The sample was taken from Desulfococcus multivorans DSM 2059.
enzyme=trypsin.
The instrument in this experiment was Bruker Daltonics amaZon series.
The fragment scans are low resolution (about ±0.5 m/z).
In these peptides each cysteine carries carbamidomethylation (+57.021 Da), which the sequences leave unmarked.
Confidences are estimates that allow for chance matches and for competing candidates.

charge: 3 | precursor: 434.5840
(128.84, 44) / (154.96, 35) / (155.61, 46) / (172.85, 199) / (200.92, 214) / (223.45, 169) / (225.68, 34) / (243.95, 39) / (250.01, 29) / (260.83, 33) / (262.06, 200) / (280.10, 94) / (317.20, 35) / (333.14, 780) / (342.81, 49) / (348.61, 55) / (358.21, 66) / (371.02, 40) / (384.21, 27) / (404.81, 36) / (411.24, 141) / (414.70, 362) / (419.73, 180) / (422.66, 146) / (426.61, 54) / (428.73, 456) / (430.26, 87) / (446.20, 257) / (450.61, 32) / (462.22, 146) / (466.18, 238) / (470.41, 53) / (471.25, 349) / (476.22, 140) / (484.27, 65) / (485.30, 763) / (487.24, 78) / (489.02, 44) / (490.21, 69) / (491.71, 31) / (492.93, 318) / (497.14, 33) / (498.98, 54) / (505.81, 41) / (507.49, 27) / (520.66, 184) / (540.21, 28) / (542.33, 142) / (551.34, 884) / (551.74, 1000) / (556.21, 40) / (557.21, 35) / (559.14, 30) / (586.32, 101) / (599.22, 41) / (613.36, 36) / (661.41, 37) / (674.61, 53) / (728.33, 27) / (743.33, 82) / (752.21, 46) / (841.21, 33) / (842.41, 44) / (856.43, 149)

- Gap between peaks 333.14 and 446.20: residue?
  The spacing comes out at 113.06. That corresponds to leucine or isoleucine (L/I), residue mass 113.08.

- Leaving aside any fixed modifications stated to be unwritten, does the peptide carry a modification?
  No, nothing to report.

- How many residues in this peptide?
  It contains 12 residues.

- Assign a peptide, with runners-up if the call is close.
  AEGIDKELLASR (prob. 99%)

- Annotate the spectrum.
  - y(2), 262.06
- y(3), 333.14
- y(4), 446.20
- y(5)^2+, 280.10
- y(8)^2+, 466.18
- y(10)^2+, 551.74
- b(2), 200.92
- b(7), 743.33
- b(8), 856.43
- b(9)^2+, 485.30
- b(10)^2+, 520.66
- b(8)-18^2+, 419.73
- b(9)-18^2+, 476.22
- y(10)-18^2+ or y(5)-17, 542.33

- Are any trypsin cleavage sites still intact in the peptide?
  1 left uncut: after K6.